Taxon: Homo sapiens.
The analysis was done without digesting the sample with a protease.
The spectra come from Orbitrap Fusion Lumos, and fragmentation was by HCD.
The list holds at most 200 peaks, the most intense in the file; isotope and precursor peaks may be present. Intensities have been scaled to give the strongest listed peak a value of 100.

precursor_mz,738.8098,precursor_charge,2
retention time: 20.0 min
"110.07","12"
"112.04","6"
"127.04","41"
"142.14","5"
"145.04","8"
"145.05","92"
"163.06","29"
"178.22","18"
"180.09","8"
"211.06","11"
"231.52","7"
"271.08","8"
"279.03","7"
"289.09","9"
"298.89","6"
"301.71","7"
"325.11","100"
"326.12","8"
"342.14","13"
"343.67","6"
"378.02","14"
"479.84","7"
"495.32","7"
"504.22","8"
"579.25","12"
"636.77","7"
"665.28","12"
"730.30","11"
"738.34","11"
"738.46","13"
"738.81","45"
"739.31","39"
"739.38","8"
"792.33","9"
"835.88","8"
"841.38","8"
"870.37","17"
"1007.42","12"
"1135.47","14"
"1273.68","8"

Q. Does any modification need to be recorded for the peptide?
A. Yes, the peptide is modified: cyclisation to pyroglutamate on the N-terminus.

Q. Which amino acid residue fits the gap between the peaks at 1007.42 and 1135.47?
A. The gap is 128.05, which matches glutamine (Q), residue mass 128.06.

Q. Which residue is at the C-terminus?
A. Glutamate, E.

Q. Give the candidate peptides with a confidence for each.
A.
* [Gln->pyro-Glu]-QEQTHGQAGSQHGE, very strong, 99%

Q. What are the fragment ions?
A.
738.81 → prec^2+
739.31 → prec^2+ M+1
870.37 → y9
1135.47 → b11
342.14 → y3
1007.42 → b10
665.28 → b13^2+
110.07 → immonium H
730.30 → prec-17^2+
792.33 → b7
504.22 → b10^2+
636.77 → b12^2+
112.04 → b1

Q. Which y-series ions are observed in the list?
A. y3 and y9.

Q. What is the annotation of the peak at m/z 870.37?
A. It is y9 at m/z 870.37: the last 9 residues (GQAGSQHGE), charge 1+.

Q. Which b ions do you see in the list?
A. b1, b7, b10, b11, b12 and b13.